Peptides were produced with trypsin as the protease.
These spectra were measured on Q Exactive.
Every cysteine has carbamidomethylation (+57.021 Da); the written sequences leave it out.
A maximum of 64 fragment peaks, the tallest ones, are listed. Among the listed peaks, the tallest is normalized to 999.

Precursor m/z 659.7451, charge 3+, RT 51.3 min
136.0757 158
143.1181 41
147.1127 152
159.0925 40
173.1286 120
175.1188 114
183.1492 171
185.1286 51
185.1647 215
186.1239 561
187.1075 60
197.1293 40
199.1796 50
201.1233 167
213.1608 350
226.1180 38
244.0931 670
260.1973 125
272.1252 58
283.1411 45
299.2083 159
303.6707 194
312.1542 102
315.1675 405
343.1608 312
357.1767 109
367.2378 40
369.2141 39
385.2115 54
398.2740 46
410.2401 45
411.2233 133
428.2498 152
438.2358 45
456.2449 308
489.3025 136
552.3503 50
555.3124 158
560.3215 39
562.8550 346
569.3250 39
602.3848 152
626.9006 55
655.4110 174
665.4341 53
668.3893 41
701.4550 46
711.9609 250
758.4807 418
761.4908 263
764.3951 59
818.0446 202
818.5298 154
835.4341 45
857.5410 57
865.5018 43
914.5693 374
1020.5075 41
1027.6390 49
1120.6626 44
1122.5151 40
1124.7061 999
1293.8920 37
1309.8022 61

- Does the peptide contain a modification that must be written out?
  None.

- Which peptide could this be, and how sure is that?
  {"AGDVLVLGKPLGVGVLSAALK": "99%"}

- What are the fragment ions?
  - y_1, 147.1127
- int(LS-28), 173.1286
- int(AL), 185.1286
- int(VL-28), 185.1647
- int(GK), 186.1239
- int(LS), 201.1233
- int(VL), 213.1608
- b_3, 244.0931
- y_2, 260.1973
- int(GDV), 272.1252
- int(LGK), 299.2083
- a_4, 315.1675
- b_4, 343.1608
- int(VLGK), 398.2740
- a_5, 428.2498
- b_5-18, 438.2358
- b_5, 456.2449
- y_5, 489.3025
- b_6, 555.3124
- y_12^2, 562.8550
- y_6, 602.3848
- y_13^2, 626.9006
- y_14^2, 655.4110
- b_7, 668.3893
- y_7, 701.4550
- y_15^2, 711.9609
- y_8, 758.4807
- y_16^2, 761.4908
- y_17^2, 818.0446
- y_9, 857.5410
- y_10, 914.5693
- y_11, 1027.6390
- b_12, 1120.6626
- y_12, 1124.7061
- y_14, 1309.8022

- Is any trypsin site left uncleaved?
  No site was missed.

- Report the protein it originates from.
  Selenide, water dikinase (selD, A0A1B4Q3A5, Burkholderia cepacia), residues 179 to 199 (shared; other genes: 1).